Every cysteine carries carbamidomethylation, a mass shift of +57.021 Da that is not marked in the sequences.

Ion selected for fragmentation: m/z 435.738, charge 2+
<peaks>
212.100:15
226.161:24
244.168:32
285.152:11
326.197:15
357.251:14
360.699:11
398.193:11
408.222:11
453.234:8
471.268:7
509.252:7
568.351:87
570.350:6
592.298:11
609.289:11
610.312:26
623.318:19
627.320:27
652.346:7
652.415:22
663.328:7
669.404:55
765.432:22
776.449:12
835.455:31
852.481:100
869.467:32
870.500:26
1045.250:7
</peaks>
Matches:
* SNTPNIPK: 95%
Mods: none; Calculated monoisotopic mass: 869.4607 Da; Explained intensity: 39%; Bond coverage: 4 of 7; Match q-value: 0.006; Organism: Xenopus laevis
Explained peaks: y(5) (568.351); y(6) (669.404); y(2) (244.168); b(6) (627.320); y(7)-H2O (765.432); y(6)-H2O++ (326.197); y(3) (357.251); b(6)-H2O (609.289)

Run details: Sample source (organism): Xenopus laevis. The study asks which chromatin-bound and nuclear proteins interact with Polo-like kinase 1 during unperturbed DNA replication in Xenopus egg extracts. Sperm nuclei replicated in extract for 15 or 60 minutes were cross-linked, their chromatin was sheared, and it was immunoprecipitated with anti-Plk1 or pre-immune control serum before shotgun proteomics. The sample: material: chromatin immunoprecipitate from sperm nuclei replicated in egg extract; extract: formaldehyde cross-linked chromatin immunoprecipitation, in-gel tryptic digest. Proteolysis: trypsin. What were the spectra measured on? TripleTOF 4600.